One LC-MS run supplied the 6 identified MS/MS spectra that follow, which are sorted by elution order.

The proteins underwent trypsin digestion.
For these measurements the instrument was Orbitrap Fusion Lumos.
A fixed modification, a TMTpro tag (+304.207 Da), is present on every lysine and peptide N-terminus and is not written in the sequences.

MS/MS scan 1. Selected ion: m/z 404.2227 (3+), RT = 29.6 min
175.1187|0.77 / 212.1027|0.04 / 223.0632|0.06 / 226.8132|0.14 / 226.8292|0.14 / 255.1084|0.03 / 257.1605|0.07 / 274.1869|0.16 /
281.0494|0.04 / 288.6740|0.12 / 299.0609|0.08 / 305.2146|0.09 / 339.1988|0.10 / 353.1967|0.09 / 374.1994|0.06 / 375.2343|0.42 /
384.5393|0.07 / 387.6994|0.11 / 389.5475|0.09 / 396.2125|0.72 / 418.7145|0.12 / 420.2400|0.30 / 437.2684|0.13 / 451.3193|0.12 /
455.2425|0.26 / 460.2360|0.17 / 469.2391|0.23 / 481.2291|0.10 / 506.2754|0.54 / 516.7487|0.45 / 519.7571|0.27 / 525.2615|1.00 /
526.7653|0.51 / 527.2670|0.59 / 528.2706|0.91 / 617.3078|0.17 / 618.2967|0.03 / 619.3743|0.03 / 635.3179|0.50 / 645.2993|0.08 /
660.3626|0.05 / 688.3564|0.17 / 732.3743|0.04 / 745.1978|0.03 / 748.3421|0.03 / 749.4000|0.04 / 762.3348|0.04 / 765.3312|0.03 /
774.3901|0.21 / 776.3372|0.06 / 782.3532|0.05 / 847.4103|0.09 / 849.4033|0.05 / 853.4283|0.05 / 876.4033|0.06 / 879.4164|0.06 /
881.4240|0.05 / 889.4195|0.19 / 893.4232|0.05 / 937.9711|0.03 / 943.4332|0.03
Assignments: 175.1187 -> y1, 274.1869 -> y2, 375.2343 -> y3, 506.2754 -> y4, 635.3179 -> y5, 396.2125 -> y6 2+, 420.2400 -> b1, 288.6740 -> b2 2+, 353.1967 -> b3 2+, 418.7145 -> b4 2+, 469.2391 -> b5 2+, 257.1605 -> y2-NH3, 617.3078 -> y5-H2O, 618.2967 -> y5-NH3, 774.3901 -> y6-NH3, 387.6994 -> y6-NH3 2+, 688.3564 -> b3-NH3, 460.2360 -> b5-H2O 2+, 305.2146 -> tag ion
Top candidate: DREMTVR
Conf.: almost certain
Close rivals: none

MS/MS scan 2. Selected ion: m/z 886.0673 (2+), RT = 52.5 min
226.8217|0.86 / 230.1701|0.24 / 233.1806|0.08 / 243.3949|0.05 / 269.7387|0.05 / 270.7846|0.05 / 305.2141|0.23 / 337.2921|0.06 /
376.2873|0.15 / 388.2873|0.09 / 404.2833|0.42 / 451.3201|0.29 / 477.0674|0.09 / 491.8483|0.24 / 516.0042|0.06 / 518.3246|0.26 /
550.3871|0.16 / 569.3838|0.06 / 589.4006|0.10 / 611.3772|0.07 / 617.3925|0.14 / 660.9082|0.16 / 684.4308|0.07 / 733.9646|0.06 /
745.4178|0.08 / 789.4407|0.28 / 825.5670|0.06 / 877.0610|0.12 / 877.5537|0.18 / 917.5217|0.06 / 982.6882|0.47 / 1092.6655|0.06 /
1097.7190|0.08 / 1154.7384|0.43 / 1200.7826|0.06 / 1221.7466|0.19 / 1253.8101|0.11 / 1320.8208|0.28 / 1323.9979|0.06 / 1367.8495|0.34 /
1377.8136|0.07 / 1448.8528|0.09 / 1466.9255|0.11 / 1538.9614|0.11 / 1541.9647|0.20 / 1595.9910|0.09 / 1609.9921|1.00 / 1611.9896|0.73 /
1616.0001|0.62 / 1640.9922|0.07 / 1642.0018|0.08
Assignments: 451.3201 -> y1, 550.3871 -> y2, 982.6882 -> y3, 1097.7190 -> y4, 1154.7384 -> y5, 1253.8101 -> y6, 1367.8495 -> y7, 684.4308 -> y7 2+, 404.2833 -> b1, 518.3246 -> b2, 617.3925 -> b3, 789.4407 -> b5, 1221.7466 -> b6, 611.3772 -> b6 2+, 1320.8208 -> b7, 660.9082 -> b7 2+, 376.2873 -> a1, 589.4006 -> a3, 877.0610 -> parent-H2O 2+, 877.5537 -> parent-NH3 2+, 305.2141 -> tag ion
Top candidate: VNVGDKVK
Conf.: almost certain
Close rivals: none

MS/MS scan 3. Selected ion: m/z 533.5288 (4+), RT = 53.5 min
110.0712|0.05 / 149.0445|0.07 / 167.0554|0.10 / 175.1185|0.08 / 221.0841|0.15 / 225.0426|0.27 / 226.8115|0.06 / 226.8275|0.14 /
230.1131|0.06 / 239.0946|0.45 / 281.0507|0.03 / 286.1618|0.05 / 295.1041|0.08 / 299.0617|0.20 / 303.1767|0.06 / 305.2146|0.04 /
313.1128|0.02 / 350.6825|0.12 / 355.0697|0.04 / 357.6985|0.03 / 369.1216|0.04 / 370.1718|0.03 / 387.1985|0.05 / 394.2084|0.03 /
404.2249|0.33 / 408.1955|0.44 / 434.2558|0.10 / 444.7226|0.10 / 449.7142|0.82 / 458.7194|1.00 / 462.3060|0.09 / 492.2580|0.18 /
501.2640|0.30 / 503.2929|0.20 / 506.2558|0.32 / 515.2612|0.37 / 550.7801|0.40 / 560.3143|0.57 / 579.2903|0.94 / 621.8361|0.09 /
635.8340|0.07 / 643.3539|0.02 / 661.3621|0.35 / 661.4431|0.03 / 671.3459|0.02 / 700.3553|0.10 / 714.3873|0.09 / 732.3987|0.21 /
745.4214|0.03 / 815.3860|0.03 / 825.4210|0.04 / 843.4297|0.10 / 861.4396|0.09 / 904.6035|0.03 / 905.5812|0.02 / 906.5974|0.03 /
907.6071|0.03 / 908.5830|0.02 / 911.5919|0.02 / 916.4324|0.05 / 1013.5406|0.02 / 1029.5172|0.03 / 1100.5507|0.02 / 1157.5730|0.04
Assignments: 175.1185 -> y1, 303.1767 -> y2, 404.2249 -> y3, 503.2929 -> y4, 560.3143 -> y5, 661.3621 -> y6, 732.3987 -> y7, 861.4396 -> y8, 434.2558 -> b1, 286.1618 -> b2 2+, 700.3553 -> b3, 350.6825 -> b3 2+, 815.3860 -> b4, 408.1955 -> b4 2+, 916.4324 -> b5, 458.7194 -> b5 2+, 1029.5172 -> b6, 515.2612 -> b6 2+, 1100.5507 -> b7, 550.7801 -> b7 2+, 1157.5730 -> b8, 579.2903 -> b8 2+, 635.8340 -> b9 2+, 387.1985 -> y3-NH3, 643.3539 -> y6-H2O, 714.3873 -> y7-H2O, 357.6985 -> y7-H2O 2+, 843.4297 -> y8-H2O, 1013.5406 -> y10-H2O, 449.7142 -> b5-H2O 2+, 506.2558 -> b6-H2O 2+, 230.1131 -> TQ internal, 110.0712 -> H immonium, 305.2146 -> tag ion
Top candidate: EHEDTLAGIEATGVTQR
Conf.: almost certain
Close rivals: none

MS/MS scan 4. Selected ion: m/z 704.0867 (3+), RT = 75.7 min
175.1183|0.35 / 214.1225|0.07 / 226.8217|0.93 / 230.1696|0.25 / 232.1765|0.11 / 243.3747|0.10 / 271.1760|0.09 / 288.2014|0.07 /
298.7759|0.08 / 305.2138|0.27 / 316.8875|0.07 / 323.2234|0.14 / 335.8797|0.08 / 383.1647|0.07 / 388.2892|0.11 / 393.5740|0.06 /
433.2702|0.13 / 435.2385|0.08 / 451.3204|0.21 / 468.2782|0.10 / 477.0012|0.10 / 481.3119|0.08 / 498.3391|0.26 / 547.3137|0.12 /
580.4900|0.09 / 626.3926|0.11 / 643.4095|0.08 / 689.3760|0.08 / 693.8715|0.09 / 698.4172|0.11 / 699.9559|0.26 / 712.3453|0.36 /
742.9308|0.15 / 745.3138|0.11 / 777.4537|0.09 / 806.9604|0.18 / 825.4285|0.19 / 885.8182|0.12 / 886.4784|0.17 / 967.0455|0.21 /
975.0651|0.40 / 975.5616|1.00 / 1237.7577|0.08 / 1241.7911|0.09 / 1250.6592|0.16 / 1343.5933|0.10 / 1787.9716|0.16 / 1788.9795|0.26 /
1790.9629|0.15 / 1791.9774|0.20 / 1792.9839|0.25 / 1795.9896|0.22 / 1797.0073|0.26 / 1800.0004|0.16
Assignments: 175.1183 -> y1, 288.2014 -> y2, 498.3391 -> y4, 626.3926 -> y5, 643.4095 -> y8 2+, 699.9559 -> y9 2+, 468.2782 -> b1, 712.3453 -> b3, 825.4285 -> b4, 742.9308 -> b7 2+, 806.9604 -> b8 2+, 271.1760 -> y2-NH3, 481.3119 -> y4-NH3, 698.4172 -> parent-NH3 3+, 305.2138 -> tag ion
Top candidate: YEDLLNKQPLLR
Conf.: almost certain
Close rivals: none

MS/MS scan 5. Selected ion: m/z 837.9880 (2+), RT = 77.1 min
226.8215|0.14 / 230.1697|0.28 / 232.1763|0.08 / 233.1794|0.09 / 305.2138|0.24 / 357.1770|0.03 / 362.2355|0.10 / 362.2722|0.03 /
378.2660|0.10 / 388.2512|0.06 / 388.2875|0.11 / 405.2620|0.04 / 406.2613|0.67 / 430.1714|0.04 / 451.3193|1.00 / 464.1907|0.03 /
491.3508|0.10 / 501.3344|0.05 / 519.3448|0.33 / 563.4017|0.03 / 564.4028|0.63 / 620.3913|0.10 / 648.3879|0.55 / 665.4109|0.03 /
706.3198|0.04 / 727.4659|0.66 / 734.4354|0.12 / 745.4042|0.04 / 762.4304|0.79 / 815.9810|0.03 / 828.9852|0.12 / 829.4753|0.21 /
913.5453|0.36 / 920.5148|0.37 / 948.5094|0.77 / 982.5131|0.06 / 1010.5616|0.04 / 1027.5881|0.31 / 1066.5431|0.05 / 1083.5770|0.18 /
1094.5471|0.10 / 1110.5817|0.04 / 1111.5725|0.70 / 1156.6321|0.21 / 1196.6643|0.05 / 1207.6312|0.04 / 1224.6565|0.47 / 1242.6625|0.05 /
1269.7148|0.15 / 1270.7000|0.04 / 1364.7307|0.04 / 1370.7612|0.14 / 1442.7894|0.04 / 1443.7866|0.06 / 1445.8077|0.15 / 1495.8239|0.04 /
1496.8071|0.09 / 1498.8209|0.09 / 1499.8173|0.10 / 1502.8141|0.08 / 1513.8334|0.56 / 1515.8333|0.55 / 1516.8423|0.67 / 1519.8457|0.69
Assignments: 451.3193 -> y1, 564.4028 -> y2, 727.4659 -> y3, 913.5453 -> y4, 1027.5881 -> y5, 1156.6321 -> y6, 1269.7148 -> y7, 406.2613 -> b1, 519.3448 -> b2, 648.3879 -> b3, 762.4304 -> b4, 948.5094 -> b5, 1111.5725 -> b6, 1224.6565 -> b7, 1010.5616 -> y5-NH3, 501.3344 -> b2-H2O, 745.4042 -> b4-NH3, 1094.5471 -> b6-NH3, 1207.6312 -> b7-NH3, 378.2660 -> a1, 491.3508 -> a2, 620.3913 -> a3, 734.4354 -> a4, 920.5148 -> a5, 1083.5770 -> a6, 1196.6643 -> a7, 828.9852 -> parent-H2O 2+, 829.4753 -> parent-NH3 2+, 357.1770 -> IEN internal, 430.1714 -> ENW internal, 464.1907 -> NWY internal, 305.2138 -> tag ion
Top candidate: TIENWYLK
Conf.: almost certain
Close rivals: none

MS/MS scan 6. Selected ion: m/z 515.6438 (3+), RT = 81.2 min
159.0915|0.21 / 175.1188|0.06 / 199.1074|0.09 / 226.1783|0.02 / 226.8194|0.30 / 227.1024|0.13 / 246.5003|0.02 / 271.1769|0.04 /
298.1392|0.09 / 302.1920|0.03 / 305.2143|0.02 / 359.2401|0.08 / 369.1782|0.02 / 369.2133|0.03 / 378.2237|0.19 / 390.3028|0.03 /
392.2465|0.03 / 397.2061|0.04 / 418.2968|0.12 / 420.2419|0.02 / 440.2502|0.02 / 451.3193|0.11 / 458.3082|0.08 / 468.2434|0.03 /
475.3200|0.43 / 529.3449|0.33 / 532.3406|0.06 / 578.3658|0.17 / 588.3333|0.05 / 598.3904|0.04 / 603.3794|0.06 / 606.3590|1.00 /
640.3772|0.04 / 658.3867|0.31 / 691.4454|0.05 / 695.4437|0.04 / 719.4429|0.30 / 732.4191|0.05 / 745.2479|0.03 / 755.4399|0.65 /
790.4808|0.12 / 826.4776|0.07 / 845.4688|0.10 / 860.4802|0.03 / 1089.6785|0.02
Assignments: 175.1188 -> y1, 359.2401 -> y3, 458.3082 -> y4, 529.3449 -> y5, 658.3867 -> y6, 755.4399 -> y7, 378.2237 -> y7 2+, 826.4776 -> y8, 418.2968 -> b1, 475.3200 -> b2, 606.3590 -> b3, 719.4429 -> b4, 790.4808 -> b5, 271.1769 -> y2-NH3, 640.3772 -> y6-H2O, 390.3028 -> a1, 578.3658 -> a3, 691.4454 -> a4, 199.1074 -> PE-CO internal, 227.1024 -> PE internal, 298.1392 -> APE internal, 369.1782 -> APEA internal, 397.2061 -> PEAV internal, 468.2434 -> PEAVA internal, 305.2143 -> tag ion
Top candidate: IGMIAPEAVALR
Conf.: almost certain
Close rivals: none